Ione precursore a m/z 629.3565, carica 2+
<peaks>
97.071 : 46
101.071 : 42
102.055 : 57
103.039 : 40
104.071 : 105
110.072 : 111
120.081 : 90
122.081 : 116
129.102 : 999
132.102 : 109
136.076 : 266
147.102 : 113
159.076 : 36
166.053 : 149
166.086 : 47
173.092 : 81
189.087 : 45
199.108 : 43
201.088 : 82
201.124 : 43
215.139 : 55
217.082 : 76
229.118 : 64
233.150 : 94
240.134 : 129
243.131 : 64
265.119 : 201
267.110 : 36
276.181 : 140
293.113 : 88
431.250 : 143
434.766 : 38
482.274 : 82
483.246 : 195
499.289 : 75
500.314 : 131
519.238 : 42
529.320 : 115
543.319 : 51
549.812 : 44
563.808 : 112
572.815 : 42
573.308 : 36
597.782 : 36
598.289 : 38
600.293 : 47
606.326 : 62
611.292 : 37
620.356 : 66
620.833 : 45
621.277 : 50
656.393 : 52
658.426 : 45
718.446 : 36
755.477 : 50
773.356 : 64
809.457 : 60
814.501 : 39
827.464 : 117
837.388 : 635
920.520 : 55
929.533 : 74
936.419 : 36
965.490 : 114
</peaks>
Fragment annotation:
102.055 → imm(E)
132.102 → y1
173.092 → a2
201.088 → b2
215.139 → y2-H2O
233.150 → y2
431.250 → y4
529.320 → y10++
563.808 → b11++
600.293 → b6
620.356 → precursor-H2O++
809.457 → b8-H2O
814.501 → y8
827.464 → b8
929.533 → y9
Interpretation: AEKDGVKVPTTL 99%
Share of listed intensity explained: 19% | Cleavages seen: 7 of 11 | Precursor neutral mass: 1256.698 Da | Order not fixed by the main ion series: A1-E2, G5-V6, K7-V8, P9-T10

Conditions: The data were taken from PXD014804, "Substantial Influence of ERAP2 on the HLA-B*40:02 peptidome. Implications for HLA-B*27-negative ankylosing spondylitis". The material is from Homo sapiens. Sample conditions: strain: HMy2.C1R transfected with HLA-B*40:02; material: B lymphoblastoid cells; extract: HLA class I-bound peptides (W6/32 immunoaffinity, acid elution). Digestion protocol: none (no protease). Run on Q Exactive, fragmented with HCD.